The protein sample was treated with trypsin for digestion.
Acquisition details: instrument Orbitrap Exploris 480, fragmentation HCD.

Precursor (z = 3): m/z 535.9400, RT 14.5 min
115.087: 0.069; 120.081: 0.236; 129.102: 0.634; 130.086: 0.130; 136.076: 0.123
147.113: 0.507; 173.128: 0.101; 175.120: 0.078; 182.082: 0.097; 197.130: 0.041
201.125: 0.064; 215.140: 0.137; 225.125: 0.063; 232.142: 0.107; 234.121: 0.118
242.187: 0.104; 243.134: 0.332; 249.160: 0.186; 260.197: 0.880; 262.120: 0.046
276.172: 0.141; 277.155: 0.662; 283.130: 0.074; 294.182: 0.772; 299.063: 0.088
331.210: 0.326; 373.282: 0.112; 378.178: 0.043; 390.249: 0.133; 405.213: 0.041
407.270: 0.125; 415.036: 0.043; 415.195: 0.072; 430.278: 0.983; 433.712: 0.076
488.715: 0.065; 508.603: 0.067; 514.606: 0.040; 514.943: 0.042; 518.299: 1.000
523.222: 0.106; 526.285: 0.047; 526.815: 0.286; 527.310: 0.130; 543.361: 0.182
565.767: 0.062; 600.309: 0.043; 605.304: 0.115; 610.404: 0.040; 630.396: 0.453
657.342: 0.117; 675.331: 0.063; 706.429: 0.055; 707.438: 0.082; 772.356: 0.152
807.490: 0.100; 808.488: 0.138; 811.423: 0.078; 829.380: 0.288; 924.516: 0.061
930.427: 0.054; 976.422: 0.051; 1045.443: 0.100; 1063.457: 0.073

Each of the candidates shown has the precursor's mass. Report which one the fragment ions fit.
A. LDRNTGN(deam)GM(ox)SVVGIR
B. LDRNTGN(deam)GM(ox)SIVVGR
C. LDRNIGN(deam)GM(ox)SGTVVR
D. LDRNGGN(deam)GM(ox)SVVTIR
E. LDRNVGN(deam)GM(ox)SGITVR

LDRNTGN(deam)GM(ox)SIVVGR (B).

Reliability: secure
Fragment annotation:
| m/z | ion |
|---|---|
| 175.120 | y1 |
| 201.125 | a2 |
| 232.142 | y2 |
| 331.210 | y3 |
| 415.195 | b8++ |
| 430.278 | y4 |
| 488.715 | b9++ |
| 514.606 | precursor-CH4SO+++ |
| 514.943 | precursor-CH4SO+++ iso1 |
| 523.222 | b10-H2O++ |
| 543.361 | y5 |
| 600.309 | b5 |
| 630.396 | y6 |
| 657.342 | b6 |
| 772.356 | b7 |
| 829.380 | b8 |
| 976.422 | b9 |
| 1045.443 | b10-H2O |
| 1063.457 | b10 |